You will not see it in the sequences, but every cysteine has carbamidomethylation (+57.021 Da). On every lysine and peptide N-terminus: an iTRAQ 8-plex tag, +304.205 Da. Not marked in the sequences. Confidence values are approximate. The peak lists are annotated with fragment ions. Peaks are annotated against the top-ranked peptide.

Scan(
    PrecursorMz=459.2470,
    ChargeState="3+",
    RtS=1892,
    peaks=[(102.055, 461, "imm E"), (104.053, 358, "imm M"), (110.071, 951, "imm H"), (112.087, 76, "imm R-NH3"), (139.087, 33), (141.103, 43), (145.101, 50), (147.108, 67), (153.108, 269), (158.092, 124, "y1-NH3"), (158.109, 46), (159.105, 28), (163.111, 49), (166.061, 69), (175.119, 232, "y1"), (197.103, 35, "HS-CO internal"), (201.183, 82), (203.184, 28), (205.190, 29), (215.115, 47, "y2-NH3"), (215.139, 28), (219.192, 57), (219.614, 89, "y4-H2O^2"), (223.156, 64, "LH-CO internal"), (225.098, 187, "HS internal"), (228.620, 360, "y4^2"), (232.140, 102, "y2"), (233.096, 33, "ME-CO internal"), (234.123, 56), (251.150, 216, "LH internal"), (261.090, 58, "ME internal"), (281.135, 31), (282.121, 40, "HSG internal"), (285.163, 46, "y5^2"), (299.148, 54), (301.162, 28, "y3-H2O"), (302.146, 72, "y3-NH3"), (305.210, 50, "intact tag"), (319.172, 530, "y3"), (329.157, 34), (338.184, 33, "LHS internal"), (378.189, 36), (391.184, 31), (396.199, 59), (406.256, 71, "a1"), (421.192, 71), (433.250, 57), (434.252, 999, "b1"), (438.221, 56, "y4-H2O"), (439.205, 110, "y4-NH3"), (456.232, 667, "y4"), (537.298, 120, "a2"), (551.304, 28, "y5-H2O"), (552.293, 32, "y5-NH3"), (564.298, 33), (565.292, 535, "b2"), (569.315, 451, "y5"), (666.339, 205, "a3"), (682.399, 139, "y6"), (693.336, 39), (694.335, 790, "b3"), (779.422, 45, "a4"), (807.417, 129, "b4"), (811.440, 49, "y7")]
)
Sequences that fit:
#1 EMEILHSGR [high]
Mods: only the fixed ones
Formula: C51[13C]7H98N17[15N]O18S
Monoisotopic mass: 1374.7232 Da
Mass error: -3.0 ppm
Cleavages seen: 8 of 8
Measured neutral mass: 1374.719 Da
Residues the ladder does not order: none

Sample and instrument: Taxonomy: Capra hircus. Experimental condition: strain: Anhui white goat; material: ovary; itraq mix: prepubertal and pubertal ovaries. The peptides result from digestion with trypsin. MS instrument: Q Exactive HF.